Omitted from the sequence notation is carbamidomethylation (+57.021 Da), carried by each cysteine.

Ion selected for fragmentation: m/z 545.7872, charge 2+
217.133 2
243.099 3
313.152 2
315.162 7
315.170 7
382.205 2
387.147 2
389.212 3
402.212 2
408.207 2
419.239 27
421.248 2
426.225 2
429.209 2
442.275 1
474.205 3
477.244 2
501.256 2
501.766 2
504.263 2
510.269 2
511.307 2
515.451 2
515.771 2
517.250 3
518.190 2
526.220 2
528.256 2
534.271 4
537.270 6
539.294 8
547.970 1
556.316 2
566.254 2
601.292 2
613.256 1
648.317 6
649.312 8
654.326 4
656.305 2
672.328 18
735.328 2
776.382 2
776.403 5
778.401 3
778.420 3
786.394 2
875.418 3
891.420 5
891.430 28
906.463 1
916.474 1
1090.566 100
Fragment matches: {"y3": 419.24, "y4": 534.27, "y5": 648.32, "y6": 776.40, "y7": 891.43, "y8 2+": 510.27, "b3": 315.17, "b6": 672.33, "y3-NH3": 402.21, "y4-NH3": 517.25, "y8-H2O 2+": 501.26, "b5-H2O": 539.29, "b6-H2O": 654.33, "parent-NH3 2+": 537.27, "parent": 1090.57}
ID: AKDKNDPFR - near certain, 99%
Formula: C47H75N15O15 | Matched intensity: 71% | Cleavages seen: 6 of 8 | Order taken from the database: P7-R9

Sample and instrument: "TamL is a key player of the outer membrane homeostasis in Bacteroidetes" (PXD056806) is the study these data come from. The analysed material came from Flavobacterium johnsoniae. The sample: medium: CYE medium. Proteins were cut into peptides with trypsin. The mass spectrometer was timsTOF Pro.